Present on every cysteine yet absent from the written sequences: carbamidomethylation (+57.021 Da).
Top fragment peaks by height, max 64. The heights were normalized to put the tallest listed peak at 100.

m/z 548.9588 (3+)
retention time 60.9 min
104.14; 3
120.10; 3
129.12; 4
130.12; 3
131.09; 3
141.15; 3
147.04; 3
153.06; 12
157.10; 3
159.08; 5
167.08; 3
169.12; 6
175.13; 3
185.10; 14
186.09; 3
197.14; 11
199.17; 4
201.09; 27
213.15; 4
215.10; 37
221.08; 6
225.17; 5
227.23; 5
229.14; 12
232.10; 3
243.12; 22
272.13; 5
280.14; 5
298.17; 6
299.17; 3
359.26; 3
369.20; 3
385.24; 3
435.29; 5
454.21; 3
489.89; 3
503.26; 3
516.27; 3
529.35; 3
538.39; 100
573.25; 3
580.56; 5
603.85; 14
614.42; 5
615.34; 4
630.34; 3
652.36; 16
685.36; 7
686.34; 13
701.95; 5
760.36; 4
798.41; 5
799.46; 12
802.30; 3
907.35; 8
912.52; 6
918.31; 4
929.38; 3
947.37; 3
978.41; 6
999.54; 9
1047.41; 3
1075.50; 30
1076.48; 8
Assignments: {"147.04": "y1", "503.26": "y5", "760.36": "y7", "907.35": "y8", "454.21": "y8++", "978.41": "y9", "489.89": "y9++", "1075.50": "y10", "538.39": "y10++", "603.85": "y11++", "652.36": "y12++", "701.95": "y13++", "243.12": "b2", "215.10": "a2", "120.10": "imm(F)", "1076.48": "y10 isotope"}
First choice: EIVPMPAFTRPAGMK
Conf.: 0.99
Mods: none | Chemical formula: C74H121N19O19S2 | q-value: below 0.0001 | Measured neutral mass: 1643.855 Da | Order taken from the database: E1-I2, T9-R10, P11-M14

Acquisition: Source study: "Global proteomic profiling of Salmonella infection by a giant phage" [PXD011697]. In terms of species, the sample is from Salmonella phage SPN3US. Experimental condition: material: cells; medium: M9CA medium with glucose. The peptides come from proteins digested with trypsin. Recorded on Orbitrap Fusion Lumos. Fragments were measured at unit resolution, so match them within 0.5 m/z.